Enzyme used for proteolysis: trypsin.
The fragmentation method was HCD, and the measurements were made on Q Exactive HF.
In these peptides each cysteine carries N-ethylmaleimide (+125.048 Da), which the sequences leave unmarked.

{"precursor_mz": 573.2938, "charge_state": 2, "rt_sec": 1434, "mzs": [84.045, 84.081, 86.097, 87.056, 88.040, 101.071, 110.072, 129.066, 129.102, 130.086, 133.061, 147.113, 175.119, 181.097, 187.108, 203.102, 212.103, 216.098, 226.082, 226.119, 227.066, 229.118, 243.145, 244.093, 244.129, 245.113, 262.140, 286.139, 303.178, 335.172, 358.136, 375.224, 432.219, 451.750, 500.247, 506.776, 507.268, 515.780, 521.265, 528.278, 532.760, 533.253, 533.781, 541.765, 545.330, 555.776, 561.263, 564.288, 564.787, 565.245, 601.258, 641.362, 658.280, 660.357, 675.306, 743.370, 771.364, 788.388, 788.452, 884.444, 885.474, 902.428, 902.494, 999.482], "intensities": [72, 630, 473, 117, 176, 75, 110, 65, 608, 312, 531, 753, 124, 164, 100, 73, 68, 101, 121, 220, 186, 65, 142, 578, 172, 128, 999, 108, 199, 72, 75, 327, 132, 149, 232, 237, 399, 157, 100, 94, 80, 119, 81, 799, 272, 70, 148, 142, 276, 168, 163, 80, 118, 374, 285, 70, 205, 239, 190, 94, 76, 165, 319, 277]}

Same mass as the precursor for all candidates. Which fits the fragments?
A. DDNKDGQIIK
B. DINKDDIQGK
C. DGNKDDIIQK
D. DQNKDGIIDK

D, DQNKDGIIDK.

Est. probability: 99%
Fragment matches: {"immonium Q-NH3": 84.045, "immonium K-NH3": 84.081, "immonium L/I": 86.097, "immonium N": 87.056, "a1": 88.040, "immonium Q": 101.071, "y1-H2O": 129.102, "y1-NH3": 130.086, "y1": 147.113, "a2": 216.098, "b2-H2O": 226.082, "b2-NH3": 227.066, "internal ID": 229.118, "internal NK": 243.145, "b2": 244.093, "y2-H2O": 244.129, "y2-NH3": 245.113, "y2": 262.140, "internal DGI": 286.139, "b3": 358.136, "y3": 375.224, "y8++": 451.750, "y9-H2O++": 506.776, "y9-NH3++": 507.268, "y9++": 515.780, "y5": 545.330, "prec-H2O++": 564.288, "b5": 601.258, "b6": 658.280, "y6": 660.357, "a7": 743.370, "b7": 771.364, "y7": 788.452, "b8": 884.444, "y8-NH3": 885.474, "y8": 902.494, "b9": 999.482}